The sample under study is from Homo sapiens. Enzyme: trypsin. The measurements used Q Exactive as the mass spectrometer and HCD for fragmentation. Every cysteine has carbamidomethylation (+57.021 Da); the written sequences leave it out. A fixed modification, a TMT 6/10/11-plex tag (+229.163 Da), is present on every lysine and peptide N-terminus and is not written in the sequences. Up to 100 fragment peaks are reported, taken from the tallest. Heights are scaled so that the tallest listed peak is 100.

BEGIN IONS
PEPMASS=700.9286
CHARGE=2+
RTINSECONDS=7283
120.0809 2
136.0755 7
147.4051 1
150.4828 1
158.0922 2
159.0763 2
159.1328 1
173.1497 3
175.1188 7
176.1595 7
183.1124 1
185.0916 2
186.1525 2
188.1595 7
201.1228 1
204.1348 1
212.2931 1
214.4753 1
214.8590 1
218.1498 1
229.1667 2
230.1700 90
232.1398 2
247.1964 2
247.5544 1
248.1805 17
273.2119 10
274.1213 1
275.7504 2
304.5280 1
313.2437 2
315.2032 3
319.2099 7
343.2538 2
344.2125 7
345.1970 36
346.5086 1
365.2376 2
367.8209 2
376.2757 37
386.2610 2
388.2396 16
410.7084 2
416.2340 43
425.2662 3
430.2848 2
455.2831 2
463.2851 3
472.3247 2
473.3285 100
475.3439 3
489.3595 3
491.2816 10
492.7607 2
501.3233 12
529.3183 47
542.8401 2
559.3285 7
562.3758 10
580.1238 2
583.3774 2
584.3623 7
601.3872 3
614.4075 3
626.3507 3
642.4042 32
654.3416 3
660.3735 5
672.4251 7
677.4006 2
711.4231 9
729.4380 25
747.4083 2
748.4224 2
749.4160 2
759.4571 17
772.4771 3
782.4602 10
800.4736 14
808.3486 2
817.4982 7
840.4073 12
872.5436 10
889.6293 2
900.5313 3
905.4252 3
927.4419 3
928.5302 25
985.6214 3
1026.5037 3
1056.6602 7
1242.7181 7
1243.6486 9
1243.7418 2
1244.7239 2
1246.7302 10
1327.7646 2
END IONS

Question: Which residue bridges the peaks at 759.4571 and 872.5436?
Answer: A gap of 113.0865 fits leucine or isoleucine (L/I), residue mass 113.0841.

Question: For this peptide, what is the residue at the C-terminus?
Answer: It is lysine (K).

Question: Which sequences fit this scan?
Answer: {"DALLSAQPK": "99%"}

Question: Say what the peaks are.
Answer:
473.3285  y2
230.1700  tag ion
529.3183  b3
416.2340  b2
376.2757  y1
345.1970  b1
642.4042  b4
928.5302  b7
729.4380  b5
759.4571  y5
388.2396  a2
800.4736  b6
501.3233  a3
872.5436  y6
782.4602  b6-H2O
711.4231  b5-H2O
584.3623  y3-NH3
1056.6602  y8
672.4251  y4
985.6214  y7
900.5313  a7
601.3872  y3
772.4771  a6
614.4075  a4
583.3774  y3-H2O
159.0763  int SA
183.1124  int LS-H2O
201.1228  int LS

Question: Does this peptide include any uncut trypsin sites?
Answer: It has none.

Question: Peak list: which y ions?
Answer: y1, y2, y3, y4, y5, y6, y7 and y8.

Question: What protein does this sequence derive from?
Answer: UDP-glucose:glycoprotein glucosyltransferase 1 (UGGT1, Q9NYU2), residues 951 to 959.